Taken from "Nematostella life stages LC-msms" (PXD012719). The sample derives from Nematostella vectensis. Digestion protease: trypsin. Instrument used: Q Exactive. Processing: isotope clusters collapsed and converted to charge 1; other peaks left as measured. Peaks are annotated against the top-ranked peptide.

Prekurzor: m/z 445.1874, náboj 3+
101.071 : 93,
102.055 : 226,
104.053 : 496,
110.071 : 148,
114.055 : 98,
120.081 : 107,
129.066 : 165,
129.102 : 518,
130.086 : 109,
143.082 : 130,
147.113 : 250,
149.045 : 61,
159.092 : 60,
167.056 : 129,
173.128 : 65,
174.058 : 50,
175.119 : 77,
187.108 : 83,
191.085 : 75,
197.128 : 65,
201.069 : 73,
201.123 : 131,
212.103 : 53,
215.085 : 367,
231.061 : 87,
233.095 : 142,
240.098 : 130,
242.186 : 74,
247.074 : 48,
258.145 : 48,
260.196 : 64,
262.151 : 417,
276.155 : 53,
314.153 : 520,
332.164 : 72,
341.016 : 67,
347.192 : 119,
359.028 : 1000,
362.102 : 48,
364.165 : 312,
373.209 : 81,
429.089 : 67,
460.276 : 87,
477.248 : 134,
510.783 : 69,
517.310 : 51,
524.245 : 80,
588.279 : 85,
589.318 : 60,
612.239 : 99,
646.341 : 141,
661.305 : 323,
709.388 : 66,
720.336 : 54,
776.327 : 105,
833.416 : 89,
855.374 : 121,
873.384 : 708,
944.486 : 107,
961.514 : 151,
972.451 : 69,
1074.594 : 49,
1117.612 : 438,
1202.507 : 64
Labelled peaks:
175.119 → y1 +R
262.151 → y2 +S
524.245 → y4 +FD
661.305 → y5 +H
776.327 → y6 +D
873.384 → y7 +P
972.451 → y8 +V
1202.507 → y10 +DD
247.074 → b2 +MD
362.102 → b3 +D
855.374 → y7-H2O
612.239 → internal PDHFD
104.053 → imm. M
110.071 → imm. H
120.081 → imm. F
Interpretation: MDDVPDHFDSR, probability 99%
Modified residues: none; Calculated monoisotopic mass: 1332.5405 Da; Precursor mass error: -0.1 ppm; Matched intensity: 29%; Bond coverage: 9 of 10; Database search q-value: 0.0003; Source protein: Peptidase C1A papain C-terminal domain-containing protein (NEMVEDRAFT_v1g191860, A7SNX0); Protein positions: 1-11; Order taken from the database: F8-D9